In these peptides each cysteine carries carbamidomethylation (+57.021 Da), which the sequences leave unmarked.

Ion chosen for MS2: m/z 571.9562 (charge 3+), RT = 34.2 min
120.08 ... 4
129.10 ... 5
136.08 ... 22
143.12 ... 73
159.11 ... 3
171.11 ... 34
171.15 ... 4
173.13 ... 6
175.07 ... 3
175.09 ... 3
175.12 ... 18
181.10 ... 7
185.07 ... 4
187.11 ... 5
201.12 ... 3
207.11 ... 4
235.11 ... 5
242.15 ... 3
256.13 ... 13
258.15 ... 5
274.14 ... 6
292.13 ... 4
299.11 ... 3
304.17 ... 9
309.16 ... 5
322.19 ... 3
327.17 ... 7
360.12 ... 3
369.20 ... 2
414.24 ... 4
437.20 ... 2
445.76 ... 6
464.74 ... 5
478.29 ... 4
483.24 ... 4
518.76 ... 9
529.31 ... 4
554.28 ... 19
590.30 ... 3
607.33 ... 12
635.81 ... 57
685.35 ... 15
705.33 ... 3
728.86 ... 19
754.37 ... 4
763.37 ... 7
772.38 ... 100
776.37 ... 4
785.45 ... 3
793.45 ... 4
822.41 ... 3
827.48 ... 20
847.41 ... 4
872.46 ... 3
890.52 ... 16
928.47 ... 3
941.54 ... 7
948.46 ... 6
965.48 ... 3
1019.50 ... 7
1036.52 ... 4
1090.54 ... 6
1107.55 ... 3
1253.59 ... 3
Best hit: AVSSVYAATAADERFR (confidence 99%)
Mods: none; Calculated mass: 1712.8482 Da; Explained intensity: 79%; Backbone bonds with an ion: 11 of 15; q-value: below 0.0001; Taxon: Frankia alni; Observed mass: 1712.847 Da
Peak identities:
120.08 imm(F)
136.08 imm(Y)
143.12 a2
159.11 int(VS-CO)
171.11 b2
175.07 int(SS)
175.12 y1
187.11 int(VS)
207.11 int(YA-CO)
235.11 int(YA)
256.13 int(VSS-H2O)
258.15 b3
274.14 int(VSS)
304.17 y4 2+
322.19 y2
327.17 b4-H2O
437.20 int(SSVY)
478.29 y3
483.24 y8 2+
518.76 y9 2+
554.28 y10 2+
590.30 y4-NH3
607.33 y4
635.81 y11 2+
685.35 y12 2+
705.33 y5-NH3
728.86 y13 2+
763.37 y14-H2O 2+
772.38 y14 2+
776.37 y6-NH3
847.41 y7-NH3
948.46 y8-NH3
965.48 y8
1019.50 y9-NH3
1036.52 y9
1090.54 y10-NH3
1253.59 y11-NH3

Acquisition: Sample source (organism): Frankia alni ACN14a. Sample details: strain: ACN14a. enzyme=trypsin. Measurements were performed with Q Exactive as the instrument.